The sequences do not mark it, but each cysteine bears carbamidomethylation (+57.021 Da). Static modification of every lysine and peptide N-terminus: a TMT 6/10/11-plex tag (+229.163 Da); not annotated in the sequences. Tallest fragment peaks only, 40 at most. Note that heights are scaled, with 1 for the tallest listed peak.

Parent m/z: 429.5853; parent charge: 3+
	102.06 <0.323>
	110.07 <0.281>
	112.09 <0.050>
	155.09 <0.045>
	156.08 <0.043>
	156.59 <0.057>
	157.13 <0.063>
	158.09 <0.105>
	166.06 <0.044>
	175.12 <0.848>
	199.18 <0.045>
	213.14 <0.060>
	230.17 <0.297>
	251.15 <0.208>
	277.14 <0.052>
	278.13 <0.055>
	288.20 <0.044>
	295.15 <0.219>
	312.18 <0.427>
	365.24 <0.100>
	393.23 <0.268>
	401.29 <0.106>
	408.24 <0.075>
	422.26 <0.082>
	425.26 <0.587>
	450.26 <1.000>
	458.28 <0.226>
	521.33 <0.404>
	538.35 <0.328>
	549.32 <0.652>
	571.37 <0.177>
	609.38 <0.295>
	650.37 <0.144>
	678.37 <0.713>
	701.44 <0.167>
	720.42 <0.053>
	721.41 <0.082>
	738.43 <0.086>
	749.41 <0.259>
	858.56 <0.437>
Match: YGVEALLHR 0.99
Molecular formula: C56[13C]4H96N15[15N]O15 | Calculated monoisotopic mass: 1285.7346 Da | Matched intensity: 82% | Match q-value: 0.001 | From protein: KAT8 regulatory NSL complex subunit 2 (KANSL2, Q9H9L4) | Residues: 268-276 | Organism: Homo sapiens | Observed mass: 1285.734 Da | Order not shown by the fragments: none
Fragment assignments: E immonium 102.06, H immonium 110.07, R-NH3 immonium 112.09, y2 2+ 156.59, y1-NH3 158.09, y1 175.12, y3 2+ 213.14, tag ion 230.17, y2-NH3 295.15, y2 312.18, a1 365.24, b1 393.23, y3-NH3 408.24, a2 422.26, y3 425.26, b2 450.26, a3 521.33, y4 538.35, b3 549.32, y5 609.38, a4 650.37, b4 678.37, y6-H2O 720.42, a5 721.41, y6 738.43, b5 749.41

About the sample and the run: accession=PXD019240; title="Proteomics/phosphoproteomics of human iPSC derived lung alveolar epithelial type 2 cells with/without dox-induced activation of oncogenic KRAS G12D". Sample organism: Homo sapiens. Experimental condition: strain: iPSC line with NKX2-1 GFP and SFTPC tdTomato reporters; material: iPSC-derived alveolar epithelial type 2 cells; genotype: doxycycline-inducible KRAS G12D in AAVS1; extract: whole proteome; tmt mix: doxycycline vs vehicle. Digestion protease: trypsin. Data were collected on Q Exactive HF-X. Peaks come from MaxQuant's processed lists, in which most multiply charged fragments are given as 1+.